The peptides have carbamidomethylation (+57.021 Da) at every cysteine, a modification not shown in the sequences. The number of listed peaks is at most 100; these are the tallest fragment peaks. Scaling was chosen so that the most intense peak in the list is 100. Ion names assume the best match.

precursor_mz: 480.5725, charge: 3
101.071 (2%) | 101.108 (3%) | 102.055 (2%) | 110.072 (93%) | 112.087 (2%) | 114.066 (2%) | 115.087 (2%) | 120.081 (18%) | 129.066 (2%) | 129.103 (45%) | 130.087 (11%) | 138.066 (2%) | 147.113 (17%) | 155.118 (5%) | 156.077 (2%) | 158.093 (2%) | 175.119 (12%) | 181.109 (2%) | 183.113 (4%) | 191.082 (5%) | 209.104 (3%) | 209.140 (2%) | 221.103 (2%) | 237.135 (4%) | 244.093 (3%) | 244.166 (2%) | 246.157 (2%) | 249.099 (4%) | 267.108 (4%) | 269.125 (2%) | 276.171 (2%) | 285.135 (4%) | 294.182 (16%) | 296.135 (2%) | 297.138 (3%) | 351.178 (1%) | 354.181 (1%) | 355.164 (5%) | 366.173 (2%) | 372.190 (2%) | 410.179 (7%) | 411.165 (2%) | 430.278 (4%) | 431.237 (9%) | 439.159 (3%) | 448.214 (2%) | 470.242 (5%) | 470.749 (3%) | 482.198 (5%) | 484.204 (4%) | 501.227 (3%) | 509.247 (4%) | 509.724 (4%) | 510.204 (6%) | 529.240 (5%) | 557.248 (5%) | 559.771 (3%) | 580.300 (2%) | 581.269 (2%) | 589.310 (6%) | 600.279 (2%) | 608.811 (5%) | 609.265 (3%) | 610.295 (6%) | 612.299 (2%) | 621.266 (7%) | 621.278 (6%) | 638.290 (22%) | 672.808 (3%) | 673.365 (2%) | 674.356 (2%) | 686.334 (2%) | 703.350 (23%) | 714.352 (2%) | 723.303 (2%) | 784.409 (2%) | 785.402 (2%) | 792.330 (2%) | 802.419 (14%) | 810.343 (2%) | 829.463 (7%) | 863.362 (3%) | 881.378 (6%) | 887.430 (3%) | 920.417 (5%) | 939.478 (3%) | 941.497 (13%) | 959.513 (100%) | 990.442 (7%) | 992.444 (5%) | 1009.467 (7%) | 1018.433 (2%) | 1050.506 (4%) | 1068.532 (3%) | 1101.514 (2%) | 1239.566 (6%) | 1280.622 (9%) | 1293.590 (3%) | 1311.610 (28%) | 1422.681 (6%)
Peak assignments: 147.113 = y1 +K; 294.182 = y2 +F; 431.237 = y3 +H; 589.310 = y5 +SA; 703.350 = y6 +N; 802.419 = y7 +V; 939.478 = y8 +H; 470.242 = y8^2; 1068.532 = y9 +E; 1311.610 = y12 +AGD; 372.190 = b4; 501.227 = b5 +E; 638.290 = b6 +H; 1009.467 = b10; 1293.590 = b12 +HF; 129.103 = y1-H2O; 130.087 = y1-NH3; 276.171 = y2-H2O; 686.334 = y6-NH3; 784.409 = y7-H2O; 785.402 = y7-NH3; 1050.506 = y9-H2O; 183.113 = b2-NH3; 354.181 = b4-H2O; 355.164 = b4-NH3; 484.204 = b5-NH3; 621.266 = b6-NH3; 920.417 = b9-H2O; 992.444 = b10-NH3; 101.108 = a1; 610.295 = a6; 101.071 = int. AG-CO; 129.066 = int. AG; 181.109 = int. AH-CO; 209.104 = int. AH; 209.140 = int. HV-CO; 237.135 = int. HV; 244.093 = int. AGD; 249.099 = int. EH-H2O; 267.108 = int. EH; 285.135 = int. HF; 296.135 = int. SAH; 351.178 = int. HVN; 410.179 = int. NSAH; 439.159 = int. GDEH; 102.055 = imm(E); 110.072 = imm(H); 120.081 = imm(F)
Leading candidate: KAGDEHVNSAHFK
Estimated probability: 0.99
Next best: none in contention
Modified residues: none
Molecular formula: C62H94N20O20
Calculated monoisotopic mass: 1438.6953 Da
Matched intensity: 60%
Neutral mass: 1438.696 Da

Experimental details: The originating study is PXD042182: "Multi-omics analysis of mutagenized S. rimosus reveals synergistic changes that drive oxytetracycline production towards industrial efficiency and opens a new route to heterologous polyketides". Material from Streptomyces rimosus subsp. rimosus was analysed. Experimental condition: material: cells. Digested with trypsin. Recorded on Q Exactive HF. Fragment peaks have been charge-reduced to 1+ wherever their charge could be determined.